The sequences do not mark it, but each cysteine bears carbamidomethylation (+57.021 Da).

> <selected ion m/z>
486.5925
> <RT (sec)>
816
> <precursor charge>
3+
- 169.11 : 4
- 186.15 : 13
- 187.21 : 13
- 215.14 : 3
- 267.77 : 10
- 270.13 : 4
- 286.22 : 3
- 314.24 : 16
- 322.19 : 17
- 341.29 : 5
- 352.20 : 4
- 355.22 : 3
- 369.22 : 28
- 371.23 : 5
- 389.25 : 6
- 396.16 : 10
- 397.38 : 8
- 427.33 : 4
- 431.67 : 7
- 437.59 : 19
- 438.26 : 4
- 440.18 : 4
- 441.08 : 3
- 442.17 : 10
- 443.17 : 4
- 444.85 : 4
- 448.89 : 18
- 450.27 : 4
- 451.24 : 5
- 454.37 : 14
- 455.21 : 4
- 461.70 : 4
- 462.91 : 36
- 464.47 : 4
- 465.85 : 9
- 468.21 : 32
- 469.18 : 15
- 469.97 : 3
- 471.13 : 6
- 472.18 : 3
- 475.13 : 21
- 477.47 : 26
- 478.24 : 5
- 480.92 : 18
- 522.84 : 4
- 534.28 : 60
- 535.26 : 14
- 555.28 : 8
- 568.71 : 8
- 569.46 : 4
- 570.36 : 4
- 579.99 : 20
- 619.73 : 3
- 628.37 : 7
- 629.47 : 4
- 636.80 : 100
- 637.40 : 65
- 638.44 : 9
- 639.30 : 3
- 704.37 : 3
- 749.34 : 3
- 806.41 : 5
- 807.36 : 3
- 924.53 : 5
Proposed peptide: GKNNRPSGIPDRF
Probability correct: 99%
Mods: none
Theoretical neutral mass: 1456.7535 Da
Mass error: +1.5 ppm
Explained intensity: 41%
Protein: Immunoglobulin lambda variable 3-19 (IGLV3-19, P01714)
Position in protein: 68-80
Protein's organism: Homo sapiens
Neutral mass: 1456.756 Da
Residues whose order the peaks leave open: G1-K2, P6-S7, G8-I9, P10-D11, R12-F13
Matched peaks:
169.11	b2-NH3
186.15	b2
267.77	y4 2+
322.19	y2
396.16	y7 2+ or b4-H2O
444.85	y8 2+
462.91	b9 2+
480.92	precursor-H2O 3+
522.84	y9 2+
534.28	y4
535.26	y4 13C
579.99	y10 2+
636.80	y11 2+
704.37	y6
924.53	b9

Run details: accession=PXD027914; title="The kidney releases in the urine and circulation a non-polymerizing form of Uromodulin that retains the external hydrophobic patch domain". The biological source of the sample is Homo sapiens. Experimental condition: method: Orbitrap Fusion Lumos, chymotrypsin digest, CID. The proteins underwent chymotrypsin digestion. Peptides were fragmented with CID. Fragments were measured at unit resolution, so match them within 0.5 m/z.